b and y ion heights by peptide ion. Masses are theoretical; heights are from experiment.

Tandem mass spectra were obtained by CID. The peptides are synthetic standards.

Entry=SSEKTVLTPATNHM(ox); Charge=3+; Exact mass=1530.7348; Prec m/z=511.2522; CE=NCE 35
(152.06, 1) y2++
(166.05, 29) y1
(175.07, 5) b2
(209.08, 2) y3++
(259.61, 3) y4++
(267.13, 2) b5++
(295.12, 3) y5++
(303.11, 13) y2
(304.11, 5) b3
(316.67, 4) b6++
(343.65, 999) y6++
(373.21, 30) b7++
(394.17, 126) y7++
(417.16, 17) y3
(423.73, 258) b8++
(432.21, 10) b4
(472.26, 18) b9++
(500.25, 137) y9++
(518.20, 44) y4
(533.26, 10) b5
(558.30, 30) b11++
(589.24, 47) y5
(614.82, 6) y11++
(615.32, 8) b12++
(632.33, 23) b6
(679.34, 19) y12++
(683.85, 42) b13++
(686.29, 246) y6
(745.41, 86) b7
(787.34, 13) y7
(846.46, 331) b8
(900.42, 1) y8
(1014.55, 1) b10
//

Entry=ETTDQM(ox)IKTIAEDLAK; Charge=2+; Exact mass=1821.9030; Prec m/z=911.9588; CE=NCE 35
(331.23, 99) y3
(332.15, 23) b3
(446.26, 160) y4
(447.17, 37) b4
(482.23, 48) b8++
(551.33, 79) y10++
(575.23, 132) b5
(575.30, 132) y5
(589.29, 69) b10++
(646.34, 256) y6
(688.88, 425) y12++
(689.33, 425) b12++
(722.27, 64) b6
(746.39, 180) y13++
(746.85, 180) b13++
(759.42, 182) y7
(796.91, 219) y14++
(803.39, 101) b14++
(838.91, 314) b15++
(847.44, 999) y15++
(860.47, 423) y8
(963.45, 115) b8
(988.57, 313) y9
(1064.49, 155) b9
(1101.65, 225) y10
(1177.58, 180) b10
(1248.61, 191) b11
(1248.69, 191) y11
(1376.75, 31) y12
(1377.66, 87) b12
(1491.77, 36) y13
(1492.68, 182) b13
(1592.82, 22) y14
(1605.77, 58) b14
(1676.80, 117) b15
(1693.87, 31) y15
//

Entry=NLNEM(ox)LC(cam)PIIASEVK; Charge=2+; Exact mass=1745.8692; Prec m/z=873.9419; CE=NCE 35
(246.18, 12) y2
(342.18, 24) b3
(375.22, 23) y3
(380.23, 3) y7++
(462.26, 146) y4
(471.22, 52) b4
(508.78, 1) y9++
(533.29, 480) y5
(565.32, 2) y10++
(618.26, 72) b5
(638.84, 45) y11++
(646.38, 257) y6
(703.36, 78) y12++
(731.34, 185) b6
(759.46, 39) y7
(760.38, 464) y13++
(816.92, 116) y14++
(856.51, 999) y8
(891.37, 136) b7
(988.42, 8) b8
(1016.54, 776) y9
(1101.51, 114) b9
(1129.63, 344) y10
(1214.59, 242) b10
(1276.66, 280) y11
(1285.63, 108) b11
(1372.66, 26) b12
(1405.71, 237) y12
(1501.70, 37) b13
(1519.75, 74) y13
(1600.77, 49) b14
//

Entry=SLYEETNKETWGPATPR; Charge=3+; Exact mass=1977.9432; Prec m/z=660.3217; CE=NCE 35
(201.12, 21) b2
(271.16, 221) y5++
(272.17, 97) y2
(299.67, 77) y6++
(364.19, 35) b3
(373.22, 71) y3
(392.71, 193) y7++
(443.23, 82) y8++
(444.26, 67) y4
(483.23, 34) b8++
(493.23, 53) b4
(507.75, 39) y9++
(541.31, 987) y5
(547.75, 118) b9++
(598.28, 932) b10++
(598.33, 932) y6
(622.27, 72) b5
(628.82, 182) y11++
(679.35, 108) y12++
(691.32, 323) b11++
(719.83, 999) b12++
(723.32, 61) b6
(743.87, 67) y13++
(768.35, 30) b13++
(784.41, 218) y7
(803.87, 65) b14++
(808.39, 151) y14++
(837.36, 35) b7
(854.40, 264) b15++
(885.46, 69) y8
(889.92, 387) y15++
(902.92, 37) b16++
(946.46, 27) y16++
(965.46, 23) b8
(1014.50, 10) y9
(1094.50, 58) b9
(1195.55, 140) b10
(1381.63, 62) b11
(1438.65, 85) b12
//